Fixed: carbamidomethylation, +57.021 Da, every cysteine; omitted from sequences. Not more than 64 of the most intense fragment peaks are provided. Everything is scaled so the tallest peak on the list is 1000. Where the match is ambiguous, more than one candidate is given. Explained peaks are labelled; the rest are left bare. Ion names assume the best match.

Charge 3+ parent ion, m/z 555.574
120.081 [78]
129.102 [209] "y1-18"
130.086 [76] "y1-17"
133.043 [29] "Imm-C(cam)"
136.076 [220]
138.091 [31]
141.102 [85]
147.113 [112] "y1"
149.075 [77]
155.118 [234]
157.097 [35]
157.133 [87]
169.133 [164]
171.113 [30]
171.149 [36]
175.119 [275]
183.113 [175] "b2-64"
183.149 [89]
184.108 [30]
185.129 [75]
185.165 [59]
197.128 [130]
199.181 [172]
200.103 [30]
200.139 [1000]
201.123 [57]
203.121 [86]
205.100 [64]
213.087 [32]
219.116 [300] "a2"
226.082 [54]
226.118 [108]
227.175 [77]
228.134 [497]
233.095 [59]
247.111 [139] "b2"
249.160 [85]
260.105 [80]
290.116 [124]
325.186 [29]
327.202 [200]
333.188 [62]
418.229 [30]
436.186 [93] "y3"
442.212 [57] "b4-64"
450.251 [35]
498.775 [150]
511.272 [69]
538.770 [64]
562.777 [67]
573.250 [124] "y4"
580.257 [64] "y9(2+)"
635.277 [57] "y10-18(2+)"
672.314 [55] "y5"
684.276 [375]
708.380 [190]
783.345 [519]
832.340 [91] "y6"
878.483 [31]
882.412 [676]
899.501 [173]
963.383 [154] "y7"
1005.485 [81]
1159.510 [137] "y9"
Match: M(+15.99)VMQPVMCVHCEK - very likely
PTMs: oxidation on M1
Explained intensity: 21%
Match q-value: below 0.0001
Protein: Molybdopterin oxidoreductase, iron-sulfur binding subunit (MXAN_6079, Q1CZF9)
Species: Myxococcus xanthus
Neutral mass: 1663.700 Da
Looks chimeric with: NIVVGCYER, charge 2, m/z 555.27; its peaks: 175.119 is y1, 228.134 is b2, 327.202 is b3, 684.276 is y5, 783.345 is y6, 882.412 is y7

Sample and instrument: The specimen is from Myxococcus xanthus DK 1622. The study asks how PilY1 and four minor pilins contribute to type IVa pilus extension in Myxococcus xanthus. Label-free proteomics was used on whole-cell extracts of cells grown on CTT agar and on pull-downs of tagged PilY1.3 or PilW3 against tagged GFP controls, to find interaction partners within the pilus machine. Sample conditions: strain: DK1622 derivative. Digestion was done with trypsin. The spectra were recorded on Q Exactive.